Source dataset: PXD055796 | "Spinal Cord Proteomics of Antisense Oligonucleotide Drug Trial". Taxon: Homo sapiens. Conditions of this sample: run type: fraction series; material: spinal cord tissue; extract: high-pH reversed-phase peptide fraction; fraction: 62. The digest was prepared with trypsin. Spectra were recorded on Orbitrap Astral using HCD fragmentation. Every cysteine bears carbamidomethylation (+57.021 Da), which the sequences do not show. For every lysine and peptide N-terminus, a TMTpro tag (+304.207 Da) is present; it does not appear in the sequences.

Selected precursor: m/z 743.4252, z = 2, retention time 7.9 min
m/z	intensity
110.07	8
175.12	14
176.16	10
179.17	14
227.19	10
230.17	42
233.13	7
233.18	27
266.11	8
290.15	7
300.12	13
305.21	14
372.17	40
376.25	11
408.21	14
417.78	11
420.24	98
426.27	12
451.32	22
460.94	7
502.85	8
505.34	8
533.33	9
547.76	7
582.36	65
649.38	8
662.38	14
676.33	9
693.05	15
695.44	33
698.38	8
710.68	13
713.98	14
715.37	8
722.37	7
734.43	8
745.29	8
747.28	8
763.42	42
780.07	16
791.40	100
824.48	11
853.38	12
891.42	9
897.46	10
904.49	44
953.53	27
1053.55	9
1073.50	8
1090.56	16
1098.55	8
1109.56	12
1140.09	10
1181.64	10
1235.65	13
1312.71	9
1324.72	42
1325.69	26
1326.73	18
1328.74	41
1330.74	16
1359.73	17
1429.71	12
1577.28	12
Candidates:
1. DIEEIMK (0.80)
Precursor neutral mass: 1484.836 Da
Explained peaks:
intact tag 305.21
int. IEE 372.17
b1+ 420.24
y1+ 451.32
b2+ 533.33
y2+ 582.36
b3+ 662.38
y3+ 695.44
prec-H2O++ 734.43
a4+ 763.42
b4+ 791.40
y4+ 824.48
b5+ 904.49
y5+ 953.53